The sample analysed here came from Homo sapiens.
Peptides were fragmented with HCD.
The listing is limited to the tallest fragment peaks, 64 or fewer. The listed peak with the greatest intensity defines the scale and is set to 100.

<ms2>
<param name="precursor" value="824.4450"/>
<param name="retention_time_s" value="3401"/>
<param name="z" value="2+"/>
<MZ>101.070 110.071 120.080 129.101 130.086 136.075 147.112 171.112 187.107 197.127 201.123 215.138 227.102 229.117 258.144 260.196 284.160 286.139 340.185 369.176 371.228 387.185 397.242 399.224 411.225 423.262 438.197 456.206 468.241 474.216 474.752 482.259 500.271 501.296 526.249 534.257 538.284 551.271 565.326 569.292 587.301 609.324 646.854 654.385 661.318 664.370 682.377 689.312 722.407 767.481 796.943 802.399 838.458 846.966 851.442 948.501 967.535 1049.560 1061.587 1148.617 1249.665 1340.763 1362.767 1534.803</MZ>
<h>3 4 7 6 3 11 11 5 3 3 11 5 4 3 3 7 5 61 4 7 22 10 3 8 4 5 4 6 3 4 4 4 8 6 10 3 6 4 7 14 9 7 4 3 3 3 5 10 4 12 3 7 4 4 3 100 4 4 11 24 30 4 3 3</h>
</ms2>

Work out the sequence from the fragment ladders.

The 2+ precursor ion, m/z 824.4450, has neutral mass 1646.875 Da.

y ions: C-terminus first, starting mass water plus a proton (19.018):
y1 147.112: +128.094 = K
y2 260.196: +113.084 = L/I
y3 423.262: +163.066 = Y
y4 538.284: +115.022 = D
y5 609.324: +71.040 = A
y6 722.407: +113.083 = L/I
y7 851.442: +129.035 = E
y8 948.501: +97.059 = P
y9 1061.587: +113.086 = L/I
y10 1148.617: +87.030 = S
y11 1249.665: +101.048 = T
y12 1362.767: +113.102 = L/I
y14 1534.803: +172.036 = perhaps D + G (order unknown)
Difference between MH+ and the last y ion: 113.08 = L/I

b ladder, starting at 1.007 for a proton, read from the N-terminus:
b2 171.112: +170.105 = perhaps A + V, or G + L/I (order unknown)
b3 286.139: +115.027 = D
b4 399.224: +113.085 = L/I
b5 500.271: +101.047 = T
b6 587.301: +87.030 = S

Between the cleavages of b 171.112 and y 1534.803, by the precursor mass: 57.03 = G

LGDITSIPELADYIK, calculated mass 1646.877 Da, is the peptide that was matched. These steps cannot tell L from I.

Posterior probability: 0.99
Ion assignments:
y1-H2O 129.101
y1-NH3 130.086
imm(Y) 136.075
y1 147.112
b2 171.112
int IT-H2O 197.127
int SI 201.123
int IT 215.138
int PE 227.102
int DI 229.117
a3 258.144
y2 260.196
b3 286.139
int IPE 340.185
a4 371.228
int GDIT 387.185
b4 399.224
int PELA 411.225
y3 423.262
y8²⁺ 474.752
b5-H2O 482.259
b5 500.271
int PELAD 526.249
y4 538.284
b6-H2O 569.292
b6 587.301
y5 609.324
b7-H2O 682.377
int PELADY 689.312
y6 722.407
y7 851.442
y8 948.501
y9 1061.587
y10 1148.617
y11 1249.665
y12 1362.767
y14 1534.803